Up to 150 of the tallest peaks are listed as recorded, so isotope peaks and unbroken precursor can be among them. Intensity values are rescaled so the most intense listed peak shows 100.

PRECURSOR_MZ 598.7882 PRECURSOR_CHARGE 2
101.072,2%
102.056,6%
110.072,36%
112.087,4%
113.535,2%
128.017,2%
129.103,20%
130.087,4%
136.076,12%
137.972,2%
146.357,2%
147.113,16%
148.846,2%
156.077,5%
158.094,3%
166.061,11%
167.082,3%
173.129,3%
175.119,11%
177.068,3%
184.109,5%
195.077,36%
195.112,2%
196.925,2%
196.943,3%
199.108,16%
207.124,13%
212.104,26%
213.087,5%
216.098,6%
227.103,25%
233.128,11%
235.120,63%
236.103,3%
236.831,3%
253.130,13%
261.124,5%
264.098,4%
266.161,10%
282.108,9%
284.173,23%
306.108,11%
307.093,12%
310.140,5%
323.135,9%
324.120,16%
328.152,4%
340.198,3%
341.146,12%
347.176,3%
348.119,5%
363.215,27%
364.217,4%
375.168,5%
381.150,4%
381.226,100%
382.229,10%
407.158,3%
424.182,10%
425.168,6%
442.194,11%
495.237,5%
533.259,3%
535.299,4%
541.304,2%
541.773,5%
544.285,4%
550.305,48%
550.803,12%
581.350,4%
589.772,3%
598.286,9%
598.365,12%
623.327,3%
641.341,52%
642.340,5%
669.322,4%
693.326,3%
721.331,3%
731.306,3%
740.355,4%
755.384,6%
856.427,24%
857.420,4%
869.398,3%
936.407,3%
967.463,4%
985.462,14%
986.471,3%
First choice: NPETNPYPHK, almost certain, 99%
Modifications: none
Elemental formula: C53H77N15O17
Theoretical neutral mass: 1195.5622 Da
Bond coverage: 9 of 9
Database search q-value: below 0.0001
Source protein: lysine--tRNA ligase (NCU04020, Q1K609)
Species: Neurospora crassa
Fragment ions: 147.113: y1 | 284.173: y2 | 381.226: y3 | 544.285: y4 | 641.341: y5 | 755.384: y6 | 856.427: y7 | 985.462: y8 | 541.773: y9++ | 212.104: b2 | 341.146: b3 | 442.194: b4 | 129.103: y1-H2O | 130.087: y1-NH3 | 266.161: y2-H2O | 363.215: y3-H2O | 967.463: y8-H2O | 533.259: y9-NH3++ | 195.077: b2-NH3 | 323.135: b3-H2O | 324.120: b3-NH3 | 424.182: b4-H2O | 425.168: b4-NH3 | 184.109: a2 | 589.772: prec-H2O++ | 199.108: internal PE-CO | 207.124: internal PH-CO | 216.098: internal TN | 227.103: internal PE | 233.128: internal PY-CO | 235.120: internal PH | 261.124: internal PY | 310.140: internal PET-H2O | 328.152: internal PET | 375.168: internal NPY | 495.237: internal PYPH | 102.056: imm. E | 110.072: imm. H | 136.076: imm. Y | 364.217: y3-H2O isotope | 382.229: y3 isotope | 642.340: y5 isotope | 986.471: y8 isotope

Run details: The sample is from Neurospora crassa. Proteins were proteolysed with trypsin. Which instrument? Q Exactive.